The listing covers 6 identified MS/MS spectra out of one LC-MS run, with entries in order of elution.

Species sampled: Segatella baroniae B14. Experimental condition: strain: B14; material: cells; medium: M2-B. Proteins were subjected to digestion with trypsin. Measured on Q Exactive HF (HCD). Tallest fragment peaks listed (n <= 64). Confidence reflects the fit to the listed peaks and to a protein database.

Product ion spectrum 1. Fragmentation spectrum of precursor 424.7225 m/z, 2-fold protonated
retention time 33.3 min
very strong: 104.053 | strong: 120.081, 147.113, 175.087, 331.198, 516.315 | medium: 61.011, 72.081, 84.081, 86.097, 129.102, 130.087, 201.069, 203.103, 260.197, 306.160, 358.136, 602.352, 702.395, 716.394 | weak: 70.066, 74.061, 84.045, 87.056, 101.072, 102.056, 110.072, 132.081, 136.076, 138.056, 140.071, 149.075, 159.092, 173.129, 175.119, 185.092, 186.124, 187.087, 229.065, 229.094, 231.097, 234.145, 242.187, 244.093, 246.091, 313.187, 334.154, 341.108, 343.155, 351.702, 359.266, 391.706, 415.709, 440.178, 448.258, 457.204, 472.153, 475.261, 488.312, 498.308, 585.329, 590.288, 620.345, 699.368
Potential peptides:
1. MNNEVLK at M+1: 99%
Calculated mass: 846.4269 Da | Matched intensity: 50% | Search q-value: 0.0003 | Species: Segatella baroniae | Order not fixed by the main ion series: none
Ion assignments: 147.113 y1, 260.197 y2, 359.266 y3, 488.312 y4, 602.352 y5, 716.394 y6, 246.091 b2, 129.102 y1-H2O, 130.087 y1-NH3, 242.187 y2-H2O, 585.329 y5-NH3, 699.368 y6-NH3, 229.065 b2-NH3, 472.153 b4-NH3, 415.709 prec-NH3^2+, 358.136 internal-NNE, 457.204 internal-NNEV, 72.081 imm(V), 84.045 imm(E-H2O), 84.081 imm(K-NH3), 86.097 imm(L/I), 87.056 imm(N), 102.056 imm(E), 104.053 imm(M)

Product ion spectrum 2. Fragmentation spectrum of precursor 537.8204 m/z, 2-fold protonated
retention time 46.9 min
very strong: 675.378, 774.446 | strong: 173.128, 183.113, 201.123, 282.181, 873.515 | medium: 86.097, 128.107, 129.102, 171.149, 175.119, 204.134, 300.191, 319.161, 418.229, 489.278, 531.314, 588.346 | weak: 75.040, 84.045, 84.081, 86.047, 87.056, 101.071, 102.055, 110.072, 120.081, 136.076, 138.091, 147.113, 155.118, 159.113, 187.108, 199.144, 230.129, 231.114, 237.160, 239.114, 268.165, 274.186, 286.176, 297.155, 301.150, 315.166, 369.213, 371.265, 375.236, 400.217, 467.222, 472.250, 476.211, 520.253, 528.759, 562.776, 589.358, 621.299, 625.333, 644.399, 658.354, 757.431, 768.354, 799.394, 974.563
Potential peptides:
1. VTVVSVNTVR at M+1: 99%
Calculated mass: 1072.6241 Da | Matched intensity: 71% | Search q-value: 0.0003 | Species: Segatella baroniae | Order not fixed by the main ion series: none
Ion assignments: 175.119 y1, 274.186 y2, 375.236 y3, 489.278 y4, 588.346 y5, 675.378 y6, 774.446 y7, 873.515 y8, 974.563 y9, 201.123 b2, 300.191 b3, 472.250 y4-NH3, 658.354 y6-NH3, 183.113 b2-H2O, 282.181 b3-H2O, 173.128 a2, 159.113 internal-VS-CO, 171.149 internal-VV-CO, 187.108 internal-VS, 199.144 internal-VV, 268.165 internal-VVS-H2O, 286.176 internal-VVS, 297.155 internal-VNT-H2O, 301.150 internal-SVN, 315.166 internal-VNT, 400.217 internal-VSVN, 87.056 imm(N)

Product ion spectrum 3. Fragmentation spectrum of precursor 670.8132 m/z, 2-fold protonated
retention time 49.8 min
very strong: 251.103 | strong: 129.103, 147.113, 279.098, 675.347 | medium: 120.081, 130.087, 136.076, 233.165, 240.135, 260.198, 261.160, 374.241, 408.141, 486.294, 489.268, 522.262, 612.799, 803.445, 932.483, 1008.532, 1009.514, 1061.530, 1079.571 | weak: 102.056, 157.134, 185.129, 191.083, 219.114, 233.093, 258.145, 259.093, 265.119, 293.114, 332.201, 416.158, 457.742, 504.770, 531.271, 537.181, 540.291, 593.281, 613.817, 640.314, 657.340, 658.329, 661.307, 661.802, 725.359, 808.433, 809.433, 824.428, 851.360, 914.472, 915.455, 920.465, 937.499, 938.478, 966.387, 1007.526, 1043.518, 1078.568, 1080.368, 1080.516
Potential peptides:
1. DYEEKWDNLK at M+1: 99%
Calculated mass: 1338.6092 Da | Matched intensity: 69% | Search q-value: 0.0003 | Species: Segatella baroniae | Order not fixed by the main ion series: none
Ion assignments: 147.113 y1, 260.198 y2, 374.241 y3, 489.268 y4, 675.347 y5, 803.445 y6, 932.483 y7, 1061.530 y8, 531.271 y8^2+, 612.799 y9^2+, 279.098 b2, 408.141 b3, 537.181 b4, 851.360 b6, 966.387 b7, 129.103 y1-H2O, 130.087 y1-NH3, 657.340 y5-H2O, 914.472 y7-H2O, 915.455 y7-NH3, 457.742 y7-H2O^2+, 1043.518 y8-H2O, 522.262 y8-H2O^2+, 251.103 a2, 661.307 prec-H2O^2+, 661.802 prec-NH3^2+, 240.135 internal-EK-H2O, 258.145 internal-EK, 259.093 internal-EE, 265.119 internal-YE-CO, 293.114 internal-YE, 416.158 internal-WDN, 102.056 imm(E), 136.076 imm(Y)

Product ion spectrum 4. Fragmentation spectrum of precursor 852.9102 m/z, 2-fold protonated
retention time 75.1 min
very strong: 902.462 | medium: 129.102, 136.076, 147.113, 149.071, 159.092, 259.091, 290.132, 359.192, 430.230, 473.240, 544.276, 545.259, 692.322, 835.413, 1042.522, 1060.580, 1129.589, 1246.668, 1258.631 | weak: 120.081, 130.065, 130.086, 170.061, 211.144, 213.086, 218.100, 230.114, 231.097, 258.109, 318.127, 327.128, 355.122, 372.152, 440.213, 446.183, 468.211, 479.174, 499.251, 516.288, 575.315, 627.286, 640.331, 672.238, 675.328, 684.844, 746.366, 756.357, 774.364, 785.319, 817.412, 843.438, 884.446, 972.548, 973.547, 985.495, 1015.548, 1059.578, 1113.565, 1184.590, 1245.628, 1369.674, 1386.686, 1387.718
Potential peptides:
1. WMQENIPLFDAPDK at M+1: 99%
Calculated mass: 1702.8025 Da | Matched intensity: 58% | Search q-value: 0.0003 | Species: Segatella baroniae | Order not fixed by the main ion series: W1-M2, P7-L8, P12-D13
Ion assignments: 147.113 y1, 359.192 y3, 430.230 y4, 545.259 y5, 692.322 y6, 902.462 y8, 1015.548 y9, 1129.589 y10, 1258.631 y11, 1386.686 y12, 318.127 b2, 446.183 b3, 129.102 y1-H2O, 130.086 y1-NH3, 884.446 y8-H2O, 1369.674 y12-NH3, 684.844 y12-H2O^2+, 290.132 a2, 211.144 internal-IP, 213.086 internal-PD, 230.114 internal-QE-CO, 258.109 internal-QE, 372.152 internal-QEN, 473.240 internal-PLFD, 544.276 internal-PLFDA, 120.081 imm(F), 159.092 imm(W)

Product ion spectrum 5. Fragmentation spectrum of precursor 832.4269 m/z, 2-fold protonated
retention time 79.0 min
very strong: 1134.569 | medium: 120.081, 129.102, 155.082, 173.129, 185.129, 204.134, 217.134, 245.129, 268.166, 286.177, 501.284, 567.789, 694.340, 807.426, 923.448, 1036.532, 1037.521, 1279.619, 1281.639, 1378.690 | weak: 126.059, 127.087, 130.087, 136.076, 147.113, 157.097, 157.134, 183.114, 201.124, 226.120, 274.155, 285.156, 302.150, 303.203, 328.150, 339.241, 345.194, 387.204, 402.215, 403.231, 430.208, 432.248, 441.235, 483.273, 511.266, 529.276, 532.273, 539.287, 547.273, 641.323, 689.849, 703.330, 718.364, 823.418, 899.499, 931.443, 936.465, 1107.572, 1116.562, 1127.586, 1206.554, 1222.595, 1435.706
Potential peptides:
1. VGAGPFPTELFDEVGK at M+1: 99%
Calculated mass: 1661.8301 Da | Matched intensity: 65% | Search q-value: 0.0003 | Species: Segatella baroniae | Order not fixed by the main ion series: V1-G2
Ion assignments: 147.113 y1, 204.134 y2, 303.203 y3, 432.248 y4, 547.273 y5, 694.340 y6, 807.426 y7, 936.465 y8, 1037.521 y9, 1134.569 y10, 567.789 y10^2+, 1281.639 y11, 641.323 y11^2+, 1378.690 y12, 689.849 y12^2+, 1435.706 y13, 718.364 y13^2+, 157.097 b2, 285.156 b4, 529.276 b6, 130.087 y1-NH3, 286.177 y3-NH3, 511.266 b6-H2O, 129.102 a2, 501.284 a6, 823.418 prec-NH3^2+, 127.087 internal-GP-CO, 155.082 internal-GP, 217.134 internal-PF-CO, 226.120 internal-AGP, 245.129 internal-PF, 302.150 internal-GPF, 328.150 internal-PTE, 441.235 internal-PTEL, 703.330 internal-PTELFD, 120.081 imm(F)

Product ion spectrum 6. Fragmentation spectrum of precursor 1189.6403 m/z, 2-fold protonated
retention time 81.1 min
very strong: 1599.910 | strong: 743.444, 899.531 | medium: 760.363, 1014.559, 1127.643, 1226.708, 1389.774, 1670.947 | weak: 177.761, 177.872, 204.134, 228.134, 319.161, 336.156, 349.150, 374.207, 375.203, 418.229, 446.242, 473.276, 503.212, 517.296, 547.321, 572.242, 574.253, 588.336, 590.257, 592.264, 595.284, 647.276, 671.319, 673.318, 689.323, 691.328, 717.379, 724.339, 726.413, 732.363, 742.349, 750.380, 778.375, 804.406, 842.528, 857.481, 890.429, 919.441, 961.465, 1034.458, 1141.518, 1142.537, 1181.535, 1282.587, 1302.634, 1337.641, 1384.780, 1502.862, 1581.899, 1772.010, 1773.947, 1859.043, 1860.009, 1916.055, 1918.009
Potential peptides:
1. GIGSFGSTAPLYVIDGVPVGTTIR at M+1: 98%
Calculated mass: 2376.2689 Da | Matched intensity: 72% | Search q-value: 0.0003 | Species: Segatella baroniae | Order not fixed by the main ion series: G1-G3, S4-F5, G16-V17, P18-V19, G20-R24
Ion assignments: 547.321 y5, 743.444 y7, 899.531 y9, 1014.559 y10, 1127.643 y11, 1226.708 y12, 1389.774 y13, 1502.862 y14, 1599.910 y15, 1670.947 y16, 1772.010 y17, 1859.043 y18, 1916.055 y19, 228.134 b3, 778.375 b9, 473.276 y4-NH3, 726.413 y7-NH3, 1581.899 y15-H2O, 689.323 b8-H2O, 760.363 b9-H2O, 750.380 a9, 349.150 internal-GSFG, 374.207 internal-PLY